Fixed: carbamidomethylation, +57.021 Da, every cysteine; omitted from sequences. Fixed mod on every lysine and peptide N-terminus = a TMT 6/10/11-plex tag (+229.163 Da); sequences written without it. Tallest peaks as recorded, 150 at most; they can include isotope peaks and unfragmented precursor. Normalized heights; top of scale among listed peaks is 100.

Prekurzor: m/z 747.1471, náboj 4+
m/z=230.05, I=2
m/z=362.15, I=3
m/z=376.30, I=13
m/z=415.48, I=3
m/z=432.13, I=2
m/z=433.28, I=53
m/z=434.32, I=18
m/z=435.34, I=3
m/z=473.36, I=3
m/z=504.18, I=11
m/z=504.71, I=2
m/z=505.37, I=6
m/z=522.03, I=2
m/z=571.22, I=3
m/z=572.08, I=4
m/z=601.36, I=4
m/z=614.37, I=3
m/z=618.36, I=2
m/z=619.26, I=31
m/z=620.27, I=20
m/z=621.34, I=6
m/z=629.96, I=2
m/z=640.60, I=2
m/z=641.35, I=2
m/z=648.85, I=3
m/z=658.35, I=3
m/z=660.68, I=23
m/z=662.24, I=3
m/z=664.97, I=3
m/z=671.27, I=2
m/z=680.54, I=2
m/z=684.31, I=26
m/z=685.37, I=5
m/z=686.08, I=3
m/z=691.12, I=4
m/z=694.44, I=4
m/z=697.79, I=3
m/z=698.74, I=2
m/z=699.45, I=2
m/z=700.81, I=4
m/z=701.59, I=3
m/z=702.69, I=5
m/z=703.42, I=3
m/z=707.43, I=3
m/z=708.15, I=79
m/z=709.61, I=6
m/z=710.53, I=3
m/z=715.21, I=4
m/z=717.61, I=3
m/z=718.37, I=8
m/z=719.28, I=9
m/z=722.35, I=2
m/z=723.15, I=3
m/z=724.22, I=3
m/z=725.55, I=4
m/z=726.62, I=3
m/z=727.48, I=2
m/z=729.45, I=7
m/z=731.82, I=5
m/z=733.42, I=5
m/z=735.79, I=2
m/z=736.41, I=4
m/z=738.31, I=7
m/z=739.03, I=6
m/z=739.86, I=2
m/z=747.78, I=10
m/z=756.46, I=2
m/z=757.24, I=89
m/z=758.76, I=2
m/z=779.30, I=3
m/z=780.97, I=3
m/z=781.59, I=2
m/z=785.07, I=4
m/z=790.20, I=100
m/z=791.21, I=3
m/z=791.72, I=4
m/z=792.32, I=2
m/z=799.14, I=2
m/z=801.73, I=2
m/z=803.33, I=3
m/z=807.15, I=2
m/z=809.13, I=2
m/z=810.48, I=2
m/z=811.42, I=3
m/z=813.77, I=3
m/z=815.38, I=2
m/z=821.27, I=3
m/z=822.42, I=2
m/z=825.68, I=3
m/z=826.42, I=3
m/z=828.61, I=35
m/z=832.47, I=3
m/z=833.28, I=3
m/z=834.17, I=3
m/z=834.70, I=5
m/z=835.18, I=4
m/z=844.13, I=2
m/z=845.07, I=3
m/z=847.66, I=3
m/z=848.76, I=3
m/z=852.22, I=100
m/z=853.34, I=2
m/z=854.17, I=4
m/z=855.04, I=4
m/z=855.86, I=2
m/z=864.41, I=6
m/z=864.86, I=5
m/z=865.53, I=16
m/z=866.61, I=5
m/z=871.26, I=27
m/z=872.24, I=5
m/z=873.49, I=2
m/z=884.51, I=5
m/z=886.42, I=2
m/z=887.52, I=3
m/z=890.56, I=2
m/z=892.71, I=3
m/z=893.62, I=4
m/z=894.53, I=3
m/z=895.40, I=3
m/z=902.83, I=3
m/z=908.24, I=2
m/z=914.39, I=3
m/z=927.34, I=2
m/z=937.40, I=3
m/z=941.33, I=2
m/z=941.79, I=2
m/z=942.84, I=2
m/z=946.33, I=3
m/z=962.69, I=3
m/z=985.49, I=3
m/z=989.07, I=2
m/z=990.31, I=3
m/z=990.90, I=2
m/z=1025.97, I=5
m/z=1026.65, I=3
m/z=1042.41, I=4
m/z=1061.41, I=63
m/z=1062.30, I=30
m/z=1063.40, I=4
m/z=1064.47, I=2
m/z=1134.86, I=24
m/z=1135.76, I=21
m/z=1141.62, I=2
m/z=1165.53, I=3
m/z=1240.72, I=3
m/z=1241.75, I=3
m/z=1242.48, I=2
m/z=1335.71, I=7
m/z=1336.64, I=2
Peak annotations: [(376.30, "y1 +K"), (433.28, "y2 +G"), (504.18, "y3 +A"), (619.26, "y4 +D"), (718.37, "y5 +V"), (865.53, "y6 +F"), (614.37, "b4"), (985.49, "b7 +EEI"), (1141.62, "b9 +GV"), (828.61, "b13++"), (1061.41, "b19++"), (1134.86, "b20++ +F"), (434.32, "y2 M+1"), (866.61, "y6 M+1")]
Top hit: VDGLEEIGVVCQQAGGHAAFVDAGK
Match confidence: almost certain
Modified residues: only the fixed ones
Formula: C124[13C]8H211N33[15N]2O41S
Monoisotopic mass: 2984.5432 Da
Mass error: +5.4 ppm
Matched intensity: 23%
Source protein: Tryptophanase (tnaA, Q8XB34)
Protein positions: 342-366
Order not fixed by the main ion series: V1-L4, E5-I7, G8-V9, V10-Q13, A14-A19

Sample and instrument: Source species: Escherichia coli. Recorded for this sample: strain: DH5-alpha; material: cell lysate digest; medium: LB broth. The enzyme used for digestion was trypsin. MS/MS on Orbitrap Fusion, fragmentation by CID. Fragment m/z values are accurate only to about 0.5.